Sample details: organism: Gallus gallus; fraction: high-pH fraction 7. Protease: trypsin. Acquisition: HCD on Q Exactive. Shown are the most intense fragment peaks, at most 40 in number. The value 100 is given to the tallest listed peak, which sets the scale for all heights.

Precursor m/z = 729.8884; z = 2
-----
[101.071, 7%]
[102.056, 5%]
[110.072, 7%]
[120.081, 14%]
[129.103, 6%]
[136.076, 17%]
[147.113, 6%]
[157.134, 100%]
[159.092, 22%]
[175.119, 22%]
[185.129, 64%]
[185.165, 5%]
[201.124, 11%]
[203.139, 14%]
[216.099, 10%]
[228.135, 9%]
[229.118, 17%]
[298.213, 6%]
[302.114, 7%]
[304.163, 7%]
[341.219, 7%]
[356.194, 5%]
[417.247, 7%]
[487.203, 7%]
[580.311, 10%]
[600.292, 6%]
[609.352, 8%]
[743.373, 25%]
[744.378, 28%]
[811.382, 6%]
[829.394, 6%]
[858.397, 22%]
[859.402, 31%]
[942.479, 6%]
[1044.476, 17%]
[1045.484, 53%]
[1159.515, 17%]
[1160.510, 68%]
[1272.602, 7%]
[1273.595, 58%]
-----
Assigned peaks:
Imm-Q 101.071
Imm-E 102.056
y2-H2O 185.129
a2 201.124
y2 203.139
b2 229.118
b4 487.203
b5 600.292
b7-H2O 811.382
b7 829.394
b8 942.479
Match: VEEEIQTLSQVLA
P(correct): 90%
Runners-up: none
Modifications: none; Elemental formula: C63H107N15O24; Share of listed intensity explained: 20%; Bonds covered: 6 of 12; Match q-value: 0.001; Order taken from the database: V1-E2, Q6-T7, S9-V11, L12-A13